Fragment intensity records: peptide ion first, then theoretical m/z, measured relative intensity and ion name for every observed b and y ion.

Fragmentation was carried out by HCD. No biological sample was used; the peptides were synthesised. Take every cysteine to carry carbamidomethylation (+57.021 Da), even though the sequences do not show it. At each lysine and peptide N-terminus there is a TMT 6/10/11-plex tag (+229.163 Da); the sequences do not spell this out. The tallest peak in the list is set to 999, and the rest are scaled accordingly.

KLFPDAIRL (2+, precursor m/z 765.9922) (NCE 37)
132.102 [20] y1
288.203 [60] y2
401.287 [20] y3
472.324 [999] y4
530.334 [539] b5^2+
565.852 [290] b6^2+
587.428 [280] b1
622.394 [140] b7^2+
684.404 [100] y6
700.445 [140] b8^2+
700.512 [90] b2
831.472 [100] y7
847.581 [180] b3
944.556 [100] y8
1059.660 [490] b5
1130.697 [60] b6
1243.781 [50] b7

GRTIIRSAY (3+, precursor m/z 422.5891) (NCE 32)
182.081 [856] y1
222.150 [500] b2^2+
253.118 [143] y2
272.674 [143] b3^2+
287.192 [143] b1
329.216 [571] b4^2+
385.758 [214] b5^2+
443.293 [214] b2
496.251 [285] y4
609.336 [999] y5
722.420 [357] y6
823.467 [357] y7

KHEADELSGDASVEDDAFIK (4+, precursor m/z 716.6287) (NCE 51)
294.218 [30] b1^2+
347.203 [40] b5^3+
362.747 [110] b2^2+
376.276 [699] y1
390.217 [20] b6^3+
427.268 [250] b3^2+
462.787 [70] b4^2+
489.360 [350] y2
520.300 [999] b5^2+
584.822 [629] b6^2+
587.428 [80] b1
636.428 [140] y3
641.364 [140] b7^2+
684.880 [40] b8^2+
707.465 [40] y4
713.391 [30] b9^2+
770.904 [240] b10^2+
806.423 [20] b11^2+
1039.594 [30] b5
1168.636 [20] b6

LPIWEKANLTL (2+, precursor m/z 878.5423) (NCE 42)
233.150 [40] y2
343.254 [999] b1
440.307 [150] b2
553.391 [160] b3
613.389 [70] b6^2+
648.908 [70] b7^2+
705.929 [160] b8^2+
739.470 [70] b4
762.471 [30] b9^2+
868.513 [100] b5
888.572 [100] y6
1017.614 [60] y7
1203.693 [80] y8
1413.830 [110] y10

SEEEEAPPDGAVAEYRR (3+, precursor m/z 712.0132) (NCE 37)
175.119 [360] y1
247.645 [170] y3^2+
312.167 [10] y4^2+
317.202 [70] b1
331.220 [20] y2
347.685 [50] y5^2+
397.219 [50] y6^2+
432.738 [30] y7^2+
446.245 [140] b2
461.249 [959] y8^2+
494.283 [80] y3
518.762 [40] y9^2+
567.289 [160] y10^2+
575.287 [260] b3
615.815 [450] y11^2+
623.326 [30] y4
651.333 [150] y12^2+
694.363 [100] y5
704.330 [480] b4
715.855 [40] y13^2+
780.376 [30] y14^2+
793.432 [40] y6
833.373 [999] b5
844.897 [20] y15^2+
864.469 [20] y7
904.410 [829] b6
909.419 [20] y16^2+
921.490 [140] y8
980.460 [60] b16^2+
1001.462 [20] b7
1036.517 [40] y9
1133.570 [110] y10
1213.542 [130] b9
1230.623 [40] y11
1341.601 [10] b11

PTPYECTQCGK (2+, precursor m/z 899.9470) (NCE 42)
327.223 [110] b1
376.276 [370] y1
428.271 [999] b2
433.297 [509] y2
525.323 [20] b3
593.328 [509] y3
688.387 [130] b4
721.386 [170] y4
817.429 [190] b5
822.434 [160] y5
977.460 [70] b6
982.465 [190] y6
1078.508 [40] b7
1111.507 [100] y7
1206.566 [30] b8
1274.571 [50] y8
1371.623 [170] y9
1423.618 [10] b10
1472.671 [10] y10

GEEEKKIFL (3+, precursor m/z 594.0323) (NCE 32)
132.102 [69] y1
279.170 [207] y2
287.192 [276] b1
416.234 [689] b2
516.292 [517] b5^2+
545.277 [723] b3
553.889 [999] y5^2+
618.410 [827] y6^2+
674.319 [310] b4
682.931 [517] y7^2+
694.921 [103] b6^2+
747.453 [551] y8^2+
749.512 [172] y4
751.463 [69] b7^2+
1031.577 [207] b5